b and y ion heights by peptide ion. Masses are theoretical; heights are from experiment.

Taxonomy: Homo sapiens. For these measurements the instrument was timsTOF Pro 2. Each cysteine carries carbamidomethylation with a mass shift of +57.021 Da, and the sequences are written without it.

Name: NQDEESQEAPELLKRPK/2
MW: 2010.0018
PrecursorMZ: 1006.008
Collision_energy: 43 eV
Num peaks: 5
487.178 78 b4
703.253 79 b6
754.530 100 y6
1051.662 63 y9
1180.705 23 y10

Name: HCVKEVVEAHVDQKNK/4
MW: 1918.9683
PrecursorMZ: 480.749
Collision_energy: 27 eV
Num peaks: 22
261.156 51 y2
327.655 60 b5²⁺
377.189 67 b6²⁺
397.165 76 b3
426.723 61 b7²⁺
434.735 88 y7²⁺
470.254 64 y8²⁺
491.245 80 b8²⁺
525.260 76 b4
526.763 18 b9²⁺
534.775 73 y9²⁺
584.309 100 y10²⁺
595.293 88 b10²⁺
632.336 52 y5
654.303 57 b5
753.371 31 b6
852.440 37 b7
868.464 24 y7
887.439 47 b15²⁺
981.482 41 b8
1052.519 34 b9
1068.543 38 y9

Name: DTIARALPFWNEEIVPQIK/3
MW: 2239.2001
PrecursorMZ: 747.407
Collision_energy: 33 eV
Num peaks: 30
260.197 34 y2
371.216 64 b7²⁺
388.255 52 y3
419.743 37 b8²⁺
478.277 39 y8²⁺
485.308 66 y4
535.298 52 y9²⁺
557.304 30 b5
584.377 58 y5
586.317 24 b10²⁺
628.338 46 y10²⁺
628.341 50 b6
643.338 29 b11²⁺
697.461 71 y6
707.859 49 b12²⁺
741.425 91 b7
750.398 91 y12²⁺
772.381 10 b13²⁺
826.503 100 y7
838.478 27 b8
842.459 8 y14²⁺
878.457 53 b15²⁺
926.983 23 b16²⁺
955.546 4 y8
956.028 39 y16²⁺
985.547 44 b9
1069.589 16 y9
1171.626 29 b10
1255.668 27 y10
1285.669 14 b11

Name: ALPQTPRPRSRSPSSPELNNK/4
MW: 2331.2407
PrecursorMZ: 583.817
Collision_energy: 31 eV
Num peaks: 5
488.283 98 y4
511.287 100 b5
608.340 88 b6
714.378 43 y6
1228.628 64 y11

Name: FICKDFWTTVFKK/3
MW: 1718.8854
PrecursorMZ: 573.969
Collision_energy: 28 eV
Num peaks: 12
406.194 100 b6²⁺
455.263 75 y7²⁺
549.758 52 b8²⁺
586.311 47 y9²⁺
622.392 27 y5
650.358 38 y10²⁺
723.440 15 y6
730.374 29 y11²⁺
786.916 61 y12²⁺
811.381 46 b6
909.519 54 y7
997.460 33 b7

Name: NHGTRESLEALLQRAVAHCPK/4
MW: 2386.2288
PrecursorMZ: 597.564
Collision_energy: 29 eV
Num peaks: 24
244.166 52 y2
252.109 49 b2
391.681 66 b7²⁺
404.196 42 y3
448.223 61 b8²⁺
512.744 50 b9²⁺
541.255 36 y4
548.263 45 b10²⁺
590.324 38 y10²⁺
604.805 19 b11²⁺
612.292 53 y5
646.866 100 y11²⁺
682.385 37 y12²⁺
746.906 26 y13²⁺
782.354 21 b7
782.398 27 y7
803.426 23 b14²⁺
888.479 31 b16²⁺
895.438 26 b8
911.486 9 y16²⁺
923.998 38 b17²⁺
992.527 45 b18²⁺
1024.481 13 b9
1208.602 28 b11

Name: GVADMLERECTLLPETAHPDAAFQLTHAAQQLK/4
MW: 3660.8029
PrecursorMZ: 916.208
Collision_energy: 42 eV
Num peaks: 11
388.255 85 y3
516.314 72 y4
569.322 89 y10²⁺
658.388 98 y6
795.447 78 y7
888.463 69 y16²⁺
974.505 87 y18²⁺
1087.553 100 y20²⁺
1144.095 85 y21²⁺
1154.041 69 b21²⁺
1375.634 50 b12

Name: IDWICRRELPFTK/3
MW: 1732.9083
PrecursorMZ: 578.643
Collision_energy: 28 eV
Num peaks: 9
492.282 44 y4
605.366 38 y5
621.824 63 b9²⁺
670.351 48 b10²⁺
743.885 56 b11²⁺
753.406 84 y11²⁺
794.409 100 b12²⁺
810.919 27 y12²⁺
1000.515 28 b7

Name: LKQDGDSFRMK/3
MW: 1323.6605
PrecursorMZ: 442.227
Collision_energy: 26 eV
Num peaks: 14
242.186 92 b2
334.681 56 y5²⁺
370.245 38 b3
434.254 39 y3
542.248 62 y9²⁺
581.323 56 y4
589.785 77 b10²⁺
606.296 60 y10²⁺
657.320 24 b6
668.355 52 y5
783.382 44 y6
840.403 100 y7
955.430 63 y8
1083.489 36 y9

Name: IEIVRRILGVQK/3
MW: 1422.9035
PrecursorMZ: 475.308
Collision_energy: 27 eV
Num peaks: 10
356.218 57 b3
374.240 41 y3
384.248 14 b6²⁺
497.332 48 b8²⁺
525.843 98 b9²⁺
575.377 45 b10²⁺
591.396 65 y10²⁺
639.406 58 b11²⁺
655.917 50 y11²⁺
657.429 100 y6

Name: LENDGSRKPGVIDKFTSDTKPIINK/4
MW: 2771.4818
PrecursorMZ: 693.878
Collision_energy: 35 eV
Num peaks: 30
243.134 52 b2
357.177 54 b3
374.240 51 y3
407.263 74 y7²⁺
450.730 57 b8²⁺
464.777 67 y8²⁺
472.204 49 b4
499.257 56 b9²⁺
508.293 22 y9²⁺
529.225 41 b5
584.377 76 y5
632.351 30 y11²⁺
633.844 13 b12²⁺
691.357 100 b13²⁺
696.398 73 y12²⁺
753.912 68 y13²⁺
755.405 67 b14²⁺
772.358 44 b7
810.454 64 y14²⁺
813.519 47 y7
828.939 53 b15²⁺
888.499 54 y16²⁺
900.453 61 b8
928.546 57 y8
980.492 41 b18²⁺
1015.578 21 y9
1031.016 56 b19²⁺
1116.626 14 y10
1263.694 76 y11
1381.707 32 b13